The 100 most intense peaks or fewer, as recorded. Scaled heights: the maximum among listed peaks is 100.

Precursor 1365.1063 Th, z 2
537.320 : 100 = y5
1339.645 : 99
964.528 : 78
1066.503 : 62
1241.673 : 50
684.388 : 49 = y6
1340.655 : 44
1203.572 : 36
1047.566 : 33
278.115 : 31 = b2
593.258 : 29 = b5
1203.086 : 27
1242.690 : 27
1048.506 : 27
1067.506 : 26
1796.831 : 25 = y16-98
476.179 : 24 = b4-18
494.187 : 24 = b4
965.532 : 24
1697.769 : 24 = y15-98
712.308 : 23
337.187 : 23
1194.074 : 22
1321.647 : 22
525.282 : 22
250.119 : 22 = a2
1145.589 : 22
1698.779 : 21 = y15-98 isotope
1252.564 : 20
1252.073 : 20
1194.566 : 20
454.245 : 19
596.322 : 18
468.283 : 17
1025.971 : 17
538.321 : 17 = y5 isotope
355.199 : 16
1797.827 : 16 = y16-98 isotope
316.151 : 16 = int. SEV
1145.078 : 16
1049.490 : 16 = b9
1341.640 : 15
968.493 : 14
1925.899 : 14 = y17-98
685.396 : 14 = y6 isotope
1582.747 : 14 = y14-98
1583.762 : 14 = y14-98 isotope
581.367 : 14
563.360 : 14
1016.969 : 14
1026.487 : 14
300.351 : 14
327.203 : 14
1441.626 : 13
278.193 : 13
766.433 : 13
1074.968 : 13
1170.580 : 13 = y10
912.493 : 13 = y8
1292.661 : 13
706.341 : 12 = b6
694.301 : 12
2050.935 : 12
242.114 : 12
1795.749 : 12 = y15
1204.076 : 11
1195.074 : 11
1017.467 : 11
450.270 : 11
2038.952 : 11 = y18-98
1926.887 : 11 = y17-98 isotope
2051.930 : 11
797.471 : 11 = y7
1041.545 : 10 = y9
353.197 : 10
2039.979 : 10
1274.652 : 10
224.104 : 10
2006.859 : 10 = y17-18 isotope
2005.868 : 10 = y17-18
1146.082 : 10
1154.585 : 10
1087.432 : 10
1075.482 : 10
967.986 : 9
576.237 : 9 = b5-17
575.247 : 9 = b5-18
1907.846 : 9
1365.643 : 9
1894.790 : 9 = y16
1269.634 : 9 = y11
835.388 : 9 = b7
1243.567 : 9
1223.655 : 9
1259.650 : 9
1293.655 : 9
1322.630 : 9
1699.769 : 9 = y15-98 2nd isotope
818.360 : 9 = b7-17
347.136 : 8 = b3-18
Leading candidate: NYSEVIEVDES[+79.9663]DVEEDIFPTTSK[+4.0251] [firm, 99%]
Mods: phosphorylation on S11 and a SILAC label on K23
Elemental formula: C114H170[2H]4N25O50P
Explained intensity: 34%
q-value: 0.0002
From protein: Double-strand break repair protein MRE11 (MRE11, P49959)
Taxon: Homo sapiens

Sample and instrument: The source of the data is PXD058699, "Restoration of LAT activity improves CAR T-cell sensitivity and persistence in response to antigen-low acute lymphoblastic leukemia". Origin (species): Homo sapiens. Experimental condition: strain: Jurkat (CD22BBz CAR clone) co-incubated with NALM6; material: cells; time: 15 min co-incubation; extract: phosphopeptides (TiO2 and Fe-NTA enrichment); fraction: high pH fraction 11. The protease used was trypsin. Setup: Q Exactive HF-X, HCD.